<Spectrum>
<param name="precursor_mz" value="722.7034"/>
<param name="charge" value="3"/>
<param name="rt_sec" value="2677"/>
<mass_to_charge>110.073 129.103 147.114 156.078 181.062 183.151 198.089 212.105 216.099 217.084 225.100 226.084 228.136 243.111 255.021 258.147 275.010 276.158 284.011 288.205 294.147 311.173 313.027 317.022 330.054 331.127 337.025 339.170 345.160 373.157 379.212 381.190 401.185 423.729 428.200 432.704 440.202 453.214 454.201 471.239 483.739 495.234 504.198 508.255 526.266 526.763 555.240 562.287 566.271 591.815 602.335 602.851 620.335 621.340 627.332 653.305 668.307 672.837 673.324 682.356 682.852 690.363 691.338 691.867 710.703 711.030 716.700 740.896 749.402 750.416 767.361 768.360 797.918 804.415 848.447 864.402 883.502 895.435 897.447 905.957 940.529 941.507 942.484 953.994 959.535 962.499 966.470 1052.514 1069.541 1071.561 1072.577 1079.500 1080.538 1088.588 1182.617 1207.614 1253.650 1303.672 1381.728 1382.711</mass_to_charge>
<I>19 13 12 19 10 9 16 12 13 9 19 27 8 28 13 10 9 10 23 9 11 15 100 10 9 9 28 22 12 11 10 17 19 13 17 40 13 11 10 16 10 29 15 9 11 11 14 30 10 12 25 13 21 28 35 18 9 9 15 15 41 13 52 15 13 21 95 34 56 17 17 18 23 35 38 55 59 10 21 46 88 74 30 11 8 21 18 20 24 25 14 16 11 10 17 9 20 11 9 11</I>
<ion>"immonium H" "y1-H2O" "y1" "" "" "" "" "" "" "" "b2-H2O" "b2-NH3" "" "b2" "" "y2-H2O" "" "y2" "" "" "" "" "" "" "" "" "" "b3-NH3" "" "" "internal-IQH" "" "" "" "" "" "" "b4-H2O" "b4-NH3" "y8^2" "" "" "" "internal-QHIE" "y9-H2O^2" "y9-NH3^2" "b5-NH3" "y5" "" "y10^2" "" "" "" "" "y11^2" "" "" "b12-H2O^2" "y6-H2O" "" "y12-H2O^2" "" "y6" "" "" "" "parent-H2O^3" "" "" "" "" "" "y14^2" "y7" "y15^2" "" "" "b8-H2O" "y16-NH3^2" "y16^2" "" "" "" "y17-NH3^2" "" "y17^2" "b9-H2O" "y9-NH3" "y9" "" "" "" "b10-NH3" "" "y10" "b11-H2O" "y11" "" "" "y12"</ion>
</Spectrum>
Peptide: QNLDTIVQ(deam)AIQHIEGTQEK
Confidence: 0.85
Modified residues: deamidation on Q8
Elemental formula: C92H152N26O34
Calculated mass: 2165.0964 Da
Precursor error: -3.7 ppm
Explained intensity: 41%
Protein match: Transcription factor AP-4 (TFAP4, Q01664)
Protein positions: 267-285

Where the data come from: In terms of species, the sample is from Homo sapiens. Proteins were digested with trypsin. Fragmentation | HCD.